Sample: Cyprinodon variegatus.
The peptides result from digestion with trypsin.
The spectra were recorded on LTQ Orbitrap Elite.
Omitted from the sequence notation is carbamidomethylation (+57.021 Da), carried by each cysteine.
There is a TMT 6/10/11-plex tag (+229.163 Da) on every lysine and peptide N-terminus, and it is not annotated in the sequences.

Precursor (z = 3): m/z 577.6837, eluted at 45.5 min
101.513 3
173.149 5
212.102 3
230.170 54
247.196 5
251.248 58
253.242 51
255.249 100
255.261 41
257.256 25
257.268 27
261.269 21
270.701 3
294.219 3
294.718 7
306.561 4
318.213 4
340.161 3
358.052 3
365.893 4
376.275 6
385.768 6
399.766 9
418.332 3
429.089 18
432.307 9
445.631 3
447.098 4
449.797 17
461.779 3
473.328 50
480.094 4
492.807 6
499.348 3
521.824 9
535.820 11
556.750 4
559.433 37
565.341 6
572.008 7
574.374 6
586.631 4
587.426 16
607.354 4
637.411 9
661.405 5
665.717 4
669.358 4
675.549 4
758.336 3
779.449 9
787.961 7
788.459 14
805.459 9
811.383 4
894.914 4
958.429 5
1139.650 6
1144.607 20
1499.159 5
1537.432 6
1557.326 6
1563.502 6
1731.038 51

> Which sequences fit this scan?
KPNQGSSTPK (0.99)

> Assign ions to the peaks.
whole tag 230.170, b1^2 294.219, int PNQ 340.161, y1 376.275, b3^2 399.766, y2 473.328, b6^2 535.820, a1 559.433, prec-NH3^3 572.008, y3 574.374, b1 587.426, y4 661.405, y6 805.459, b7-H2O 1139.650, y9 1144.607, prec 1731.038

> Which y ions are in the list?
y1, y2, y3, y4, y6 and y9.

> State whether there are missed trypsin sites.
Zero.

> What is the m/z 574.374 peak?
The ion observed at m/z 574.374 is y3. It represents the last 3 residues (TPK), charge 1+.